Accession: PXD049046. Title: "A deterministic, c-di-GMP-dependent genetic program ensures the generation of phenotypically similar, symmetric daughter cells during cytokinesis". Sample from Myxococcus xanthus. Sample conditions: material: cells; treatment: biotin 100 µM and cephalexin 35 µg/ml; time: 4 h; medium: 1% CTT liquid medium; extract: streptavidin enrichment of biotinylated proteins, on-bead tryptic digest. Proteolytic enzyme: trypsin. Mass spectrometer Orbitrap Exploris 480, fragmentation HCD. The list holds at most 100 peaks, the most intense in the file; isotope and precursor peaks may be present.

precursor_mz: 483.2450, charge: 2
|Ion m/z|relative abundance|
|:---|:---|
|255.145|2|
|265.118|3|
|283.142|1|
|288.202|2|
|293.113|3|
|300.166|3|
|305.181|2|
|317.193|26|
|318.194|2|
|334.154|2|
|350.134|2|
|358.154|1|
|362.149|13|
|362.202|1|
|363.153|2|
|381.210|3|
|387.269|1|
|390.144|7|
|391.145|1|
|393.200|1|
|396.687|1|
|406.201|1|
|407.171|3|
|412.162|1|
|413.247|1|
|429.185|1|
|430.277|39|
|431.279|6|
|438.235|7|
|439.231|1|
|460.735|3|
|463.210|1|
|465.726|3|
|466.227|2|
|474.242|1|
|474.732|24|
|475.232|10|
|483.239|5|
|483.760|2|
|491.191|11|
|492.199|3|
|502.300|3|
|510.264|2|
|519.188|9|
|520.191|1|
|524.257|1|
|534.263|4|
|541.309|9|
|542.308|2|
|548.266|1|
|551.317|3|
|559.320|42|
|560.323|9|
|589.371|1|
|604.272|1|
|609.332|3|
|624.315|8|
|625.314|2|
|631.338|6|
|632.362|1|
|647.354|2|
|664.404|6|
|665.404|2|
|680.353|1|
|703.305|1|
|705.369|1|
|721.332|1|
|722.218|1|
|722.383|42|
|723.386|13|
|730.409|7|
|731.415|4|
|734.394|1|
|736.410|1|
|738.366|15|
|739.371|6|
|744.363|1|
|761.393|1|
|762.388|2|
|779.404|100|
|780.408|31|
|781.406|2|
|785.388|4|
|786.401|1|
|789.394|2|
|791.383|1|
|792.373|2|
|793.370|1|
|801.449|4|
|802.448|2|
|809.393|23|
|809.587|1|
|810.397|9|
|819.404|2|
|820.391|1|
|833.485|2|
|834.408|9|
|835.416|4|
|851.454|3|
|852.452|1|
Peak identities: 317.19 -> y3 +AAR, 430.28 -> y4 +L, 559.32 -> y5 +E, 722.38 -> y6 +Y, 779.40 -> y7 +G, 407.17 -> b3 +WGY, 300.17 -> y3-NH3, 413.25 -> y4-NH3, 541.31 -> y5-H2O, 761.39 -> y7-H2O, 474.24 -> prec-H2O++, 474.73 -> prec-NH3++, 265.12 -> internal YE-CO, 293.11 -> internal YE, 350.13 -> internal GYE, 318.19 -> y3 isotope, 431.28 -> y4 isotope, 475.23 -> prec-NH3++ isotope, 542.31 -> y5-H2O isotope, 560.32 -> y5 isotope, 723.39 -> y6 isotope, 780.41 -> y7 isotope, 781.41 -> y7 2nd isotope
Possible sequences: {"WGYELAAR": "high, 99%"}
Mods: none
Elemental formula: C45H64N12O12
Theoretical neutral mass: 964.4767 Da
Precursor mass error: -1.3 ppm
Intensity explained: 59%
Bonds covered: 5 of 7
Order not fixed by the main ion series: A6-R8